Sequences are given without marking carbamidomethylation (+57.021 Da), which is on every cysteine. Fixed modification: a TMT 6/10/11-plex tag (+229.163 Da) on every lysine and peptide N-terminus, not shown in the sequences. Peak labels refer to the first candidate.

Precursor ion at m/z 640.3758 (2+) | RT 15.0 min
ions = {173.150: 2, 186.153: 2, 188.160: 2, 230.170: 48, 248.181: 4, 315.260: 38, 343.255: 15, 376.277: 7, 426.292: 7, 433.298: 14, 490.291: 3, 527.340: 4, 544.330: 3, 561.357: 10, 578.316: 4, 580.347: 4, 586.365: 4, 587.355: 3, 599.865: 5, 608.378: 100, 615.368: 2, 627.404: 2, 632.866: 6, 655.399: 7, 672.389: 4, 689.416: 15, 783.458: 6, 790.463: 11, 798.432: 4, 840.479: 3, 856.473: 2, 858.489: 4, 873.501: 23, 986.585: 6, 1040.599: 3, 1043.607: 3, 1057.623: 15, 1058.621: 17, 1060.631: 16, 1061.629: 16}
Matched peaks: 376.277 = y(1) +K, 433.298 = y(2) +G, 561.357 = y(3) +Q, 689.416 = y(4) +Q, 790.463 = y(5) +T, 343.255 = b(1) +I, 490.291 = b(2) +M[Oxidation], 544.330 = y(3)-NH3, 672.389 = y(4)-NH3, 873.501 = y(6)-CH4SO, 426.292 = b(2)-CH4SO, 527.340 = b(3)-CH4SO, 655.399 = b(4)-CH4SO, 783.458 = b(5)-CH4SO, 840.479 = b(6)-CH4SO, 315.260 = a(1), 608.378 = prec-CH4SO++, 230.170 = cleaved tag
First choice: IM[Oxidation]TQQGK
Match confidence: 0.99
Modifications: oxidation on M2
Formula: C49[13C]8H100N12[15N]2O16S
Calculated mass: 1278.7372 Da
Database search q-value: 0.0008
Precursor neutral mass: 1278.737 Da
Residues whose order the peaks leave open: none

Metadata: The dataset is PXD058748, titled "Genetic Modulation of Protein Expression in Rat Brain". Sample source (organism): Rattus norvegicus. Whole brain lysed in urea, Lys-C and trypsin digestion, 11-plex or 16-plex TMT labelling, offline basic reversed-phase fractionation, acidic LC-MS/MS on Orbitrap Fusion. The protease here was trypsin. Measured on Orbitrap Fusion (HCD).